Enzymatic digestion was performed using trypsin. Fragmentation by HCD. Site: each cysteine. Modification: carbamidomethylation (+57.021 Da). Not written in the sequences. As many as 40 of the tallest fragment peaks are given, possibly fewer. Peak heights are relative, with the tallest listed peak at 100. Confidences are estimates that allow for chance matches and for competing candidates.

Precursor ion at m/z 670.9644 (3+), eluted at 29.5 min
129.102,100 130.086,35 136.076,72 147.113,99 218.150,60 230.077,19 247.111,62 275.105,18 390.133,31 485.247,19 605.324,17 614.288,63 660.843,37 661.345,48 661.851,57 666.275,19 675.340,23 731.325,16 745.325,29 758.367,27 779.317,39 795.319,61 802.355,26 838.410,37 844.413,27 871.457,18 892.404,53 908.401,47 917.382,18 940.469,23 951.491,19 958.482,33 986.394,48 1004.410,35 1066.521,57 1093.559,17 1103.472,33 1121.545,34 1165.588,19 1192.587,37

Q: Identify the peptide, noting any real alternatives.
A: {"NRDVEMGN(+0.98)SVIEENEM(+15.99)K": "very high"}

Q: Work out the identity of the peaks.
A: 129.102 y1-H2O, 130.086 y1-NH3, 147.113 y1, 485.247 b4, 614.288 b5, 666.275 y5, 731.325 y6-CH4SO, 745.325 b6, 795.319 y6, 802.355 b7, 908.401 y7, 917.382 b8, 986.394 b9-H2O, 1004.410 b9, 1103.472 b10

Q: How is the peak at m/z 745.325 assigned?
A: At m/z 745.325 the ion is b6, which denotes the first 6 residues (NRDVEM), charge 1+.

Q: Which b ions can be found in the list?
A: b4, b5, b6, b7, b8, b9 and b10.

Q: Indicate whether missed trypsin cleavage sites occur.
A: The missed-cleavage count is 1, with no cut after R2.